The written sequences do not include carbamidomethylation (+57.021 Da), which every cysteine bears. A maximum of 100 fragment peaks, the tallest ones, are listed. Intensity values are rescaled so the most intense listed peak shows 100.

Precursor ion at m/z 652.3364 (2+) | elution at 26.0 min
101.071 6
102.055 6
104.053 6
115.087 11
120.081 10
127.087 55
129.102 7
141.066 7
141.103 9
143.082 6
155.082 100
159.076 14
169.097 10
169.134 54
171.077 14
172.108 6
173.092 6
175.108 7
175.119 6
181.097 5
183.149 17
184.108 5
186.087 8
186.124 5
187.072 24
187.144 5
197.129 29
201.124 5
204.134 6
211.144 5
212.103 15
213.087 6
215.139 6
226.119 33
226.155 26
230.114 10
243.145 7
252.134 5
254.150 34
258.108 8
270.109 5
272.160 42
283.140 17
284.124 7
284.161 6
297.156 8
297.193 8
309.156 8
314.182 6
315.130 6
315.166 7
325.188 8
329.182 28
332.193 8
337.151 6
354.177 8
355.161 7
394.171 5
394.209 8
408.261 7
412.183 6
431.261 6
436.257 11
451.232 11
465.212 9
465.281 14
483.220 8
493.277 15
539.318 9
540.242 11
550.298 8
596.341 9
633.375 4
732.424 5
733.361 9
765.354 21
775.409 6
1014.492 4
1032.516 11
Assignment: GEAGPAGPAGPIGPVG
Certainty: high, 99%
Close rivals: none found
Molecular formula: C57H90N16O19
Calculated mass: 1302.6568 Da
Error: +1.1 ppm
Cleavages seen: 11 of 15
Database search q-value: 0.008
Protein's organism: Equus caballus
Termini: one end was not made by the enzyme
Residues whose order the peaks leave open: G1-E2, P8-A9, P11-I12, V15-G16
Identified fragments:
102.055 → imm. E
159.076 → a(2)
175.108 → y(2)
187.072 → b(2)
226.119 → internal AGP
230.114 → a(3)
254.150 → y(3)-H2O
258.108 → b(3)
272.160 → y(3)
283.140 → internal GPAG
297.156 → internal AGPA
315.130 → b(4)
325.188 → internal GPIG
329.182 → y(4)
355.161 → internal EAGP
394.171 → b(5)-H2O
394.209 → internal PAGPA
412.183 → b(5)
436.257 → internal PAGPI
451.232 → internal PAGPAG
465.212 → b(6)-H2O
483.220 → b(6)
493.277 → internal PAGPIG
539.318 → y(6)
540.242 → b(7)
596.341 → y(7)
765.354 → b(10)
1014.492 → b(13)-H2O
1032.516 → b(13)

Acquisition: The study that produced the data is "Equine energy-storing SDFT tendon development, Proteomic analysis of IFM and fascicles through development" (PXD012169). Sampled organism(s): Equus caballus. Experimental condition: material: superficial digital flexor tendon fascicles; time: 0-1 month. Digestion of the proteins employed trypsin. MS/MS acquired on Q Exactive.